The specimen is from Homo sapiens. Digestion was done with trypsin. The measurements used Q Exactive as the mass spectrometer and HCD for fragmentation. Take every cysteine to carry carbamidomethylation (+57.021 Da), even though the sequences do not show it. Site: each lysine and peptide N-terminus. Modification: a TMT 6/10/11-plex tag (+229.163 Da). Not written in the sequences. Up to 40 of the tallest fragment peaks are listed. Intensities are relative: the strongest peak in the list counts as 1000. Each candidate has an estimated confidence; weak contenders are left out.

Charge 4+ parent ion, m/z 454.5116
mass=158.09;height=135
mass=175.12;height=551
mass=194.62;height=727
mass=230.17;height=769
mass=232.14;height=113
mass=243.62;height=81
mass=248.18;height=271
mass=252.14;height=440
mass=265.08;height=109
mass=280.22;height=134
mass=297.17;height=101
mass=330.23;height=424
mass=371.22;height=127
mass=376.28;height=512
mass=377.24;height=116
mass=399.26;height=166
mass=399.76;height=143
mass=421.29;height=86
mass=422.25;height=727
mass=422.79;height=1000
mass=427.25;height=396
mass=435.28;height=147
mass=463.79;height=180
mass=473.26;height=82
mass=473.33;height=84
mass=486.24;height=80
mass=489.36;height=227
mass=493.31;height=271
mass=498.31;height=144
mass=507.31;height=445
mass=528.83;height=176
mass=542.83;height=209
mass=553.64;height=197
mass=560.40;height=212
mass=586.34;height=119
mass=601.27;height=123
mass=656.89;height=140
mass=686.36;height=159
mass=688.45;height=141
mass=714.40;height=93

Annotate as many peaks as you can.
158.09 → y1-NH3+
175.12 → y1+
194.62 → y3++
230.17 → whole tag
243.62 → y4-NH3++
252.14 → y4++
371.22 → y3-NH3+
399.76 → b4++
435.28 → b5++
463.79 → b6++
486.24 → y4-NH3+
498.31 → b7-H2O++
507.31 → b7++
542.83 → b8++
601.27 → y5-NH3+
656.89 → b10++
714.40 → b11++

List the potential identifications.
- KGPGAGSALDDGRR | 99%